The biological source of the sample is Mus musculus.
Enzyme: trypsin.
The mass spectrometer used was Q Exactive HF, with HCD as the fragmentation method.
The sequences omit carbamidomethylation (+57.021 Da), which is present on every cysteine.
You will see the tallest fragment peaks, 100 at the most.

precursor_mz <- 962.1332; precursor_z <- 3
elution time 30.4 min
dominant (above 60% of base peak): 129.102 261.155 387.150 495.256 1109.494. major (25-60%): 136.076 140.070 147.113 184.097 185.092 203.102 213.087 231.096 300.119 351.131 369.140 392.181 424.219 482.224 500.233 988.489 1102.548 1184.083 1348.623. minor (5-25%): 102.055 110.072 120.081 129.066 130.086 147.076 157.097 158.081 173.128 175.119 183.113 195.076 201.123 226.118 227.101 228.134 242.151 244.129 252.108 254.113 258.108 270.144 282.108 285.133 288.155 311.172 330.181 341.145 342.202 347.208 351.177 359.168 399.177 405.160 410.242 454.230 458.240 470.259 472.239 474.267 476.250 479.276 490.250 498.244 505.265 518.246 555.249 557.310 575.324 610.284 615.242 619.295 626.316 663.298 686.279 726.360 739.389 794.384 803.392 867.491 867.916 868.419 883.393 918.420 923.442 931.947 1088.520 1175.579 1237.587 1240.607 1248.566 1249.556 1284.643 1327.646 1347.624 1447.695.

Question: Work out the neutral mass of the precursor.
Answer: Mass (neutral) 2883.378 Da, computed as (m/z − 1.00728) × 3.

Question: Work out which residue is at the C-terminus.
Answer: K = lysine.

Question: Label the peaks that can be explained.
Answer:
| m/z | ion |
|---|---|
| 102.055 | a1 |
| 110.072 | H immonium |
| 120.081 | F immonium |
| 129.102 | y1-H2O |
| 130.086 | y1-NH3 |
| 136.076 | Y immonium |
| 147.113 | y1 |
| 173.128 | int SL-CO |
| 183.113 | int SL-H2O |
| 201.123 | int SL |
| 203.102 | a2 |
| 213.087 | b2-H2O |
| 227.101 | int PE |
| 231.096 | b2 |
| 242.151 | int LQ |
| 244.129 | y2-NH3 |
| 252.108 | int HN |
| 261.155 | y2 |
| 270.144 | int SSL-H2O |
| 285.133 | int FH |
| 288.155 | int SSL |
| 300.119 | b3-H2O |
| 342.202 | int K[+100.0160]L |
| 351.177 | int HNV |
| 387.150 | b4-H2O |
| 392.181 | int YK[+100.0160] |
| 399.177 | int FHN |
| 405.160 | b4 |
| 424.219 | y3 |
| 470.259 | int K[+100.0160]LQ |
| 490.250 | a5 |
| 495.256 | y4 |
| 498.244 | int FHNV |
| 500.233 | b5-H2O |
| 505.265 | int LYK[+100.0160] |
| 518.246 | b5 |
| 555.249 | y9++ |
| 610.284 | y5 |
| 615.242 | int PECLD |
| 619.295 | y10++ |
| 663.298 | b6-H2O |
| 686.279 | int PECLDA |
| 794.384 | y13++ |
| 867.916 | y14++ |
| 868.419 | y14++ iso1 |
| 883.393 | y7 |
| 923.442 | y15-NH3++ |
| 931.947 | y15++ |
| 988.489 | y16++ |
| 1102.548 | y17++ |
| 1109.494 | y9 |
| 1184.083 | y18++ |
| 1237.587 | y10 |
| 1240.607 | y19++ |
| 1327.646 | y21++ |

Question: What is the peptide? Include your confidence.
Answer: ETSSLYK[+100.0160]LQFHNVKPECLDAYNK
Estimated confidence: 0.99

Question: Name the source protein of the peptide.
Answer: Protein NipSnap homolog 2 (Nipsnap2, O55126), residues 64 to 86.